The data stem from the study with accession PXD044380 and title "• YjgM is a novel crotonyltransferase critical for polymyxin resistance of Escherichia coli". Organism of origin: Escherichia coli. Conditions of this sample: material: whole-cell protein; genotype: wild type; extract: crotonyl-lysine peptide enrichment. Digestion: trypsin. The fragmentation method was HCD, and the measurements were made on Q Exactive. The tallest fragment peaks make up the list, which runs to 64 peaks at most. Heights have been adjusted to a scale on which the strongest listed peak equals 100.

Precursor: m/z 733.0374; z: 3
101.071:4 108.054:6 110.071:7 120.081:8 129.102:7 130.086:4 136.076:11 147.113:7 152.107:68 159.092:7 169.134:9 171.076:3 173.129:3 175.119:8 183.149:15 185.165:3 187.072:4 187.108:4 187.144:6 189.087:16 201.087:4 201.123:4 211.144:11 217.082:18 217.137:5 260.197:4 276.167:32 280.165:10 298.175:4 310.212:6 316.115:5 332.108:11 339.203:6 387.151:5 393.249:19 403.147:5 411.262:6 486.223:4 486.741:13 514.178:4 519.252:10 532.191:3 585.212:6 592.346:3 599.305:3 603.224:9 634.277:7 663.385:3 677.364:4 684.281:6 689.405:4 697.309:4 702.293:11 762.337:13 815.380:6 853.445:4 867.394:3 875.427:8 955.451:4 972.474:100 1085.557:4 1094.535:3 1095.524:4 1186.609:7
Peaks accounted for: 175.119 -> y1 +R; 276.167 -> y2 +T; 519.252 -> y4 +QD; 634.277 -> y5 +D; 762.337 -> y6 +Q; 875.427 -> y7 +L; 972.474 -> y8 +P; 486.741 -> y8++; 1085.557 -> y9 +I; 1186.609 -> y10 +T; 217.082 -> b2 +SE; 332.108 -> b3 +D; 403.147 -> b4 +A; 532.191 -> b5 +E; 603.224 -> b6 +A; 702.293 -> b7 +V; 815.380 -> b8 +L; 955.451 -> y8-NH3; 514.178 -> b5-H2O; 585.212 -> b6-H2O; 684.281 -> b7-H2O; 1094.535 -> b10-H2O; 1095.524 -> b10-NH3; 189.087 -> a2; 183.149 -> int IP-CO; 187.072 -> int DA; 201.087 -> int AE; 211.144 -> int IP; 280.165 -> int K[+68.0262]T-H2O; 298.175 -> int K[+68.0262]T; 310.212 -> int LK[+68.0262]; 316.115 -> int EDA; 339.203 -> int PLQ; 387.151 -> int DAEA; 393.249 -> int LK[+68.0262]T-H2O; 411.262 -> int LK[+68.0262]T; 101.071 -> immonium Q
Matches:
#1 SEDAEAVLK[+68.0262]TIPLQDQDTR [high, 99%]
Formula: C93H153N25O36
Bonds covered: 16 of 18
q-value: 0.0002
Taxon: Escherichia coli
Measured neutral mass: 2196.090 Da
Residues whose order the peaks leave open: S1-E2, Q16-D17